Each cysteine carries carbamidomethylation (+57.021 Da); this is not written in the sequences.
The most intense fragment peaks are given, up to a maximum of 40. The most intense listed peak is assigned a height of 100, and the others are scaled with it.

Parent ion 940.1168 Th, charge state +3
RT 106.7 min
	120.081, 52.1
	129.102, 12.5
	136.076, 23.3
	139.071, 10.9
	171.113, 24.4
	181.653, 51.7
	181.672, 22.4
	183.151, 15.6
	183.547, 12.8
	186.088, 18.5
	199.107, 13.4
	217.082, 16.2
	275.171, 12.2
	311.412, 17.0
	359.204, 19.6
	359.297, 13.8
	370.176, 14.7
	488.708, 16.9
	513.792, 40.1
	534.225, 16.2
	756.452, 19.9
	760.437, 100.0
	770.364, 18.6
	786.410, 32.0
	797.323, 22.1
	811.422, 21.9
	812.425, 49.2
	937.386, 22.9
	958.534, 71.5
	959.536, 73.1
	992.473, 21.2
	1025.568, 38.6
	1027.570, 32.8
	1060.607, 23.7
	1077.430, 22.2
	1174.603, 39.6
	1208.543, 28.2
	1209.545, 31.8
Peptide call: SFDHYFGTLSAVDGFDTPTPLFQQK
Probability correct: 0.90
PTMs: none; Elemental formula: C131H184N30O40; Theoretical neutral mass: 2817.3286 Da; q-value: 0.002; Protein match: Phospholipase C C (plcC, P9WIB1); Location: 64-88; Organism: Mycobacterium tuberculosis; Precursor neutral mass: 2817.329 Da; Order taken from the database: S1-F6, G7-F15, D16-T17, P18-T19, P20-F22, Q24-K25
Fragment matches:
	120.081, 52.1 (F immonium)
	129.102, 12.5 (y1-H2O)
	136.076, 23.3 (Y immonium)
	139.071, 10.9 (none)
	171.113, 24.4 (none)
	181.653, 51.7 (none)
	181.672, 22.4 (none)
	183.151, 15.6 (none)
	183.547, 12.8 (none)
	186.088, 18.5 (none)
	199.107, 13.4 (none)
	217.082, 16.2 (none)
	275.171, 12.2 (y2)
	311.412, 17.0 (none)
	359.204, 19.6 (none)
	359.297, 13.8 (none)
	370.176, 14.7 (none)
	488.708, 16.9 (none)
	513.792, 40.1 (none)
	534.225, 16.2 (none)
	756.452, 19.9 (none)
	760.437, 100.0 (y6)
	770.364, 18.6 (none)
	786.410, 32.0 (none)
	797.323, 22.1 (b6)
	811.422, 21.9 (none)
	812.425, 49.2 (none)
	937.386, 22.9 (b8-H2O)
	958.534, 71.5 (y8)
	959.536, 73.1 (y8 M+1)
	992.473, 21.2 (none)
	1025.568, 38.6 (none)
	1027.570, 32.8 (none)
	1060.607, 23.7 (none)
	1077.430, 22.2 (none)
	1174.603, 39.6 (y10)
	1208.543, 28.2 (b22^2+)
	1209.545, 31.8 (none)

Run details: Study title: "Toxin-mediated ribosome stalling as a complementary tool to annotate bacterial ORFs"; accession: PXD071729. Organism: Mycobacterium tuberculosis H37Rv. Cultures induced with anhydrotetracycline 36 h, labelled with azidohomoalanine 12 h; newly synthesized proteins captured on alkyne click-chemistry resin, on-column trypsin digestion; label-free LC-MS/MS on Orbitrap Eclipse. The proteins were cleaved with trypsin. The mass spectrometer used for acquisition was Orbitrap Eclipse.